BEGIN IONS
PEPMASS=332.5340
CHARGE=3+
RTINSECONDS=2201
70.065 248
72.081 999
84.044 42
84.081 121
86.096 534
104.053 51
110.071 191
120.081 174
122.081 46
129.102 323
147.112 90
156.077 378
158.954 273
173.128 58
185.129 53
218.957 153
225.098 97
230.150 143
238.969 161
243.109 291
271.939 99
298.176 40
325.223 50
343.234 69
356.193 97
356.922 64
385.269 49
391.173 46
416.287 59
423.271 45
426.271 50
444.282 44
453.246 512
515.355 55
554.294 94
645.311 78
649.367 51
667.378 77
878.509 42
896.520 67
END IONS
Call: VTKLTPLSH
Estimated probability: 99%
Modified residues: none
Monoisotopic mass: 994.5811 Da
Mass error: -1.0 ppm
Explained intensity: 69%
Bonds covered: 7 of 8
Precursor neutral mass: 994.580 Da
Fragment ions: 70.065 Imm-P, 72.081 Imm-V, 84.081 Imm-K-NH3, 86.096 Imm-L/I, 110.071 Imm-H, 156.077 y_1, 173.128 a_2, 225.098 y_2-H2O, 230.150 internal-TK, 243.109 y_2, 298.176 internal-PLS, 325.223 internal-TKL-H2O, 343.234 internal-TKL, 356.193 y_3, 444.282 internal-TKLT, 453.246 y_4, 554.294 y_5, 649.367 y_6-H2O, 667.378 y_6, 878.509 y_8-H2O, 896.520 y_8

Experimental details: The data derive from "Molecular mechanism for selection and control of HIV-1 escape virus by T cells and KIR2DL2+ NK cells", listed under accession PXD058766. Organisms in this study: Homo sapiens and Human immunodeficiency virus 1. The sample: strain: CD4.221-C*12:02; material: B lymphoblastoid cells; treatment: HIV-1 NL4-3 PolV472A infection; genotype: virus Pol V472A mutant; time: 3 days post infection; extract: HLA class I peptides (W6/32 immunoprecipitation); fraction: even fraction pool. Note that the peptides were measured with no protease digestion. The mass spectrometer used for acquisition was Q Exactive HF.